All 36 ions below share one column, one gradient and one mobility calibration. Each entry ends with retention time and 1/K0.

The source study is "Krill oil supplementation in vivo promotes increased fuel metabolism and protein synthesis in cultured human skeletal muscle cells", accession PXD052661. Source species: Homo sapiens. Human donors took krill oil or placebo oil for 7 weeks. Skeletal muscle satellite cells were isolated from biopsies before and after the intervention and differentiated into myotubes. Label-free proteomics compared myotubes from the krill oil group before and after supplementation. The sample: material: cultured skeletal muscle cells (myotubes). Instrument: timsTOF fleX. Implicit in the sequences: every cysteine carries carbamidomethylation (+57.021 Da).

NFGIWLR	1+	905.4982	34.6	1.264
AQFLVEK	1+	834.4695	16.3	1.215
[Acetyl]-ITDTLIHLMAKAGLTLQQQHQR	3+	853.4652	21.2	0.987
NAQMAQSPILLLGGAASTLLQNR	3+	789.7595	58.2	0.958
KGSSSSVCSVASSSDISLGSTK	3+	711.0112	19.3	0.904
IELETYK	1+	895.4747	16.9	1.252
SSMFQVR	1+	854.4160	17.2	1.224
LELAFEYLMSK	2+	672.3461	47.3	0.869
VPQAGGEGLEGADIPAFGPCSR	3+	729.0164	34.2	0.926
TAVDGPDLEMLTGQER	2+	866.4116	34.2	0.972
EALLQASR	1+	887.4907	13.3	1.255
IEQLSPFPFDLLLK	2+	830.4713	59.6	0.973
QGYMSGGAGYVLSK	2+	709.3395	22.7	0.897
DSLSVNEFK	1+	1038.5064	22.2	1.270
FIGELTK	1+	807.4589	18.9	1.192
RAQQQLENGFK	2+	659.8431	9.6	0.887
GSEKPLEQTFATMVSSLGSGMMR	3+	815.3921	53.5	0.875
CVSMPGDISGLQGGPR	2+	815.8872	27.9	0.955
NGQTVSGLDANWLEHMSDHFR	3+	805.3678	38.8	0.925
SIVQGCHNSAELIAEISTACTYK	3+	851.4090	34.0	0.993
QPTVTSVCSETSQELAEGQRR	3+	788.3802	20.7	0.931
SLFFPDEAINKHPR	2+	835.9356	30.3	1.003
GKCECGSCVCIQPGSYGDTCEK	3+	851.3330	16.4	0.855
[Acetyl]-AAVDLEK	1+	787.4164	20.6	1.154
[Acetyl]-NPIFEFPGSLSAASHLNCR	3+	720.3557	40.2	0.895
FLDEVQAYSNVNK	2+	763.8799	26.9	0.922
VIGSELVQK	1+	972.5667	17.3	1.275
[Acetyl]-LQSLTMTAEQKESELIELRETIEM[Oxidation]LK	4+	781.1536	44.2	0.936
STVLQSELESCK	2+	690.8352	20.7	0.894
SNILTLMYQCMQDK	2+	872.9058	47.9	1.040
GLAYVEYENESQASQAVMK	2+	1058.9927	28.1	1.092
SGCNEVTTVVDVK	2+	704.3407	20.6	0.892
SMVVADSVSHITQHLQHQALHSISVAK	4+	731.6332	33.4	0.871
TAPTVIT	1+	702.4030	17.8	1.093
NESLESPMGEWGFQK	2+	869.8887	34.7	0.970
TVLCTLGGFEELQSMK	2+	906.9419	42.0	0.998